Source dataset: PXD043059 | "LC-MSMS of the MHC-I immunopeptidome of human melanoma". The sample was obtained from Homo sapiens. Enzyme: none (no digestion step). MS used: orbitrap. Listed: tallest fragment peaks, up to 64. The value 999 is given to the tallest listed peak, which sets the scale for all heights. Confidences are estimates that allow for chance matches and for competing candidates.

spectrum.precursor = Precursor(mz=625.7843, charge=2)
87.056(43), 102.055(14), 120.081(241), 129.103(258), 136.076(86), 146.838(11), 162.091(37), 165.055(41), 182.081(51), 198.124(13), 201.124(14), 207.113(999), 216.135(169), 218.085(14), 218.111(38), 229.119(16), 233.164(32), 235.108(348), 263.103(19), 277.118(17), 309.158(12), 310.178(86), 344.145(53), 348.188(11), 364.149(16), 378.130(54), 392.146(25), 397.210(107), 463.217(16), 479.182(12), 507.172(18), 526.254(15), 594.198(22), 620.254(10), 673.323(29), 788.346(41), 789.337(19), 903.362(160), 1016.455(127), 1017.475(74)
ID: SFLDDFESKY
ID confidence: 0.99
Competing matches: none
Mods: none | Formula: C58H79N11O20 | Error: +3.0 ppm | Bond coverage: 8 of 9 | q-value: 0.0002 | From protein: WAS/WASL-interacting protein family member 2 (WIPF2, Q8TF74) | Precursor neutral mass: 1249.554 Da | Residues the ladder does not order: S1-F2
Fragment matches: y1 182.081, y2 310.178, y3 397.210, y4 526.254, y5 673.323, y6 788.346, y7 903.362, y8 1016.455, b2 235.108, b3 348.188, b4 463.217, a2 207.113, int. SK-H2O 198.124, int. LD-CO 201.124, int. SK 216.135, int. LD 229.119, int. DF 263.103, int. FE 277.118, int. LDD 344.145, int. FES 364.149, int. DDF 378.130, int. DFE 392.146, int. DDFE 507.172, E immonium 102.055, F immonium 120.081, Y immonium 136.076